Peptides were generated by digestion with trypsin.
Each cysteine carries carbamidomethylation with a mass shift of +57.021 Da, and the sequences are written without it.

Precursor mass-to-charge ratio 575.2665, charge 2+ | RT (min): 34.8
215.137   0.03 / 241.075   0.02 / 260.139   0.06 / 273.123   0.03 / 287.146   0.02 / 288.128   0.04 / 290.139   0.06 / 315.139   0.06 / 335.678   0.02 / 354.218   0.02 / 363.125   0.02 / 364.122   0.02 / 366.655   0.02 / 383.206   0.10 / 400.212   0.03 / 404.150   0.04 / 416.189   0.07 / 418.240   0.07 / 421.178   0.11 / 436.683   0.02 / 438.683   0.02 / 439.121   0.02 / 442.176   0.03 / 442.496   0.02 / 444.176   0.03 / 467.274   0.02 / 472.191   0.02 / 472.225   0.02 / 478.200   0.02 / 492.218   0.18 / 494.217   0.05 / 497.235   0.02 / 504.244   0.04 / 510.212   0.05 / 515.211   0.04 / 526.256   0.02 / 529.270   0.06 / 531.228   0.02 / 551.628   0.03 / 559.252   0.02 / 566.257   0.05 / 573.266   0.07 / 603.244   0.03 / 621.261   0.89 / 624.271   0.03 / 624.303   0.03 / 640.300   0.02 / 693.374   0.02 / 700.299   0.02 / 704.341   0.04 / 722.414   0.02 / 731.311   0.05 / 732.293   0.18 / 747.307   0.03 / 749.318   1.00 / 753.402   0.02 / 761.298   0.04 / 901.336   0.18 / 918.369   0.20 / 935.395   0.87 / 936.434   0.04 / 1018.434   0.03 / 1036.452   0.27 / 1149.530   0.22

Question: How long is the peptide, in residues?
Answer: The peptide has 9 residues.

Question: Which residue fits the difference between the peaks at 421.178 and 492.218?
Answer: The spacing of 71.040 matches alanine (A), whose residue mass is 71.037.

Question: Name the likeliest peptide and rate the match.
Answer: ITWQEAMDR
Assignment confidence: 99%
Other possibilities: -

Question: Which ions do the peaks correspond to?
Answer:
m/z 749.318: y6+
m/z 621.261: y5+
m/z 935.395: y7+
m/z 1036.452: y8+
m/z 1149.530: prec+
m/z 918.369: y7-NH3+
m/z 492.218: y4+
m/z 732.293: y6-NH3+
m/z 421.178: y3+
m/z 383.206: b3-H2O+
m/z 416.189: internal TWQ
m/z 529.270: b4+
m/z 290.139: y2+
m/z 315.139: internal WQ
m/z 510.212: y8-NH3++
m/z 731.311: y6-H2O+
m/z 566.257: prec-H2O++
m/z 404.150: y3-NH3+
m/z 1018.434: y8-H2O+
m/z 603.244: y5-H2O+
m/z 215.137: b2+
m/z 287.146: internal WQ-CO
m/z 640.300: b5-H2O+

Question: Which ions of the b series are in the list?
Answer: b2 and b4.